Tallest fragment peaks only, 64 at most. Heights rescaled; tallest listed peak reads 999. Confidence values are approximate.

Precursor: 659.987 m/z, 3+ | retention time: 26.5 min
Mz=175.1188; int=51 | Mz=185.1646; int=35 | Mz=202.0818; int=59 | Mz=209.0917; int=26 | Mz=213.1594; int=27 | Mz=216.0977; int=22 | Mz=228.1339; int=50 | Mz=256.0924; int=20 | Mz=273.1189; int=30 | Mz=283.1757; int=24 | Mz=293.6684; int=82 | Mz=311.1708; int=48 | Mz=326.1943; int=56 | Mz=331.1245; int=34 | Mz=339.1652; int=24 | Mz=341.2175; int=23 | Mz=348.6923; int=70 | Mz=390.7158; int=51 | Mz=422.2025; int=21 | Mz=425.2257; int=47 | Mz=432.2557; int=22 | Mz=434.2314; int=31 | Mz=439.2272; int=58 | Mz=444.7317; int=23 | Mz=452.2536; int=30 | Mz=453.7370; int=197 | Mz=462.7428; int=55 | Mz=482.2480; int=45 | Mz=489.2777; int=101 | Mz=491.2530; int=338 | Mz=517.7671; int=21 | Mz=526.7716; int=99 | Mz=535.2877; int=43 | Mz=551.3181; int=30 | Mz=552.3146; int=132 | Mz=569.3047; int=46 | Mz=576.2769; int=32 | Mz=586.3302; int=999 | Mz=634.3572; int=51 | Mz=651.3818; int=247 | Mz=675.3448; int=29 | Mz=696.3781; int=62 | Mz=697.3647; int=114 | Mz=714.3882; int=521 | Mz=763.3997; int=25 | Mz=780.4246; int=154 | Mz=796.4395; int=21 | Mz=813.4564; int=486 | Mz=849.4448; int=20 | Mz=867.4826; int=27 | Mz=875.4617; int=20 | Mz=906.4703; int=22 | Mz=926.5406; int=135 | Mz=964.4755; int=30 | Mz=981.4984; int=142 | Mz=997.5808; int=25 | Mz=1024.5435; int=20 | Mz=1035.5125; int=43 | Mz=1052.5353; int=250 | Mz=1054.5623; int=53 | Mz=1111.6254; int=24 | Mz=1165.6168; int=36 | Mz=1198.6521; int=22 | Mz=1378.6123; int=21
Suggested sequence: no reliable match
Neutral mass: 1976.939 Da

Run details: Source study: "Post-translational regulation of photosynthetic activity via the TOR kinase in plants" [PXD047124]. The sample was sourced from Nicotiana benthamiana. enzyme=trypsin. These are HCD spectra acquired on Q Exactive.